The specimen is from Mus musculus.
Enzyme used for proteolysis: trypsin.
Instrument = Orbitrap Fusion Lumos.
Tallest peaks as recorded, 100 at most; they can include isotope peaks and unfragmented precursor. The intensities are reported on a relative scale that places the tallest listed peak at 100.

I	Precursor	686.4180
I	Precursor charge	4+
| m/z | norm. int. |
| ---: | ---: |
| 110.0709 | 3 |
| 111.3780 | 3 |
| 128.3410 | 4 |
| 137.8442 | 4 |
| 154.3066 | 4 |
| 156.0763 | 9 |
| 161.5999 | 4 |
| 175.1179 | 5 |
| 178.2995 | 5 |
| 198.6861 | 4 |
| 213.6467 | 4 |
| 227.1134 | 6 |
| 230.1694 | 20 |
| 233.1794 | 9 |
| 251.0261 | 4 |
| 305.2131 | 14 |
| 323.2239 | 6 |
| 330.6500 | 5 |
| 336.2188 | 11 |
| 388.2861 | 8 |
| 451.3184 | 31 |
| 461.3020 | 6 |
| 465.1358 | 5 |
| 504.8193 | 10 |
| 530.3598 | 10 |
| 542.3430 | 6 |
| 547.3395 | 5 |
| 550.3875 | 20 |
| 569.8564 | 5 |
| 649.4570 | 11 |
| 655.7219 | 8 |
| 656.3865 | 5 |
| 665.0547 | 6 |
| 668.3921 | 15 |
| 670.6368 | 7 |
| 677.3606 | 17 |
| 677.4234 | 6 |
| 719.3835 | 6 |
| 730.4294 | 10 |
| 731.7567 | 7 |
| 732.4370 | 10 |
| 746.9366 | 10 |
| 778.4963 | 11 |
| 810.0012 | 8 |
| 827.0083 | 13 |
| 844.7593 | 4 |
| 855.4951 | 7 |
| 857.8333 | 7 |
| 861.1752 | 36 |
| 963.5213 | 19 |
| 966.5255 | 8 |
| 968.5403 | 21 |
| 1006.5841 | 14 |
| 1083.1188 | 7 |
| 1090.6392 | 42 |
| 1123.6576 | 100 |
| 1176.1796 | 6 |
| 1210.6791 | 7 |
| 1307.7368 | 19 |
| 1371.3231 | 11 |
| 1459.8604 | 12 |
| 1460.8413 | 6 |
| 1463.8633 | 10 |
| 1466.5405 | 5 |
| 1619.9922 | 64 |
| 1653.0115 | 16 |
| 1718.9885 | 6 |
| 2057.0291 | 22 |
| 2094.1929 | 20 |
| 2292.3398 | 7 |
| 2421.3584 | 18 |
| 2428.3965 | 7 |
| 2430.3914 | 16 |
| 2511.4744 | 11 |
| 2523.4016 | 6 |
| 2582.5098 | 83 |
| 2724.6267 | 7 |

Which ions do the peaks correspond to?
- y1+, 451.3184
- y2+, 550.3875
- y3+, 649.4570
- y4+, 778.4963
- y7+, 1090.6392
- y9+, 1619.9922
- b4++, 504.8193
- b5+, 1123.6576
- b7+, 1653.0115
- b7++, 827.0083
- b10+++, 655.7219
- b11+, 2094.1929
- b12+++, 731.7567
- b13+, 2292.3398
- tag ion, 305.2131

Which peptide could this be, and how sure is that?
* (tmtpro)-AAK(tmtpro)EDPK(tmtpro)PSQEVVK(tmtpro)	99%

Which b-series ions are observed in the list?
b4, b5, b7, b10, b11, b12 and b13.

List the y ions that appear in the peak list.
y1, y2, y3, y4, y7 and y9.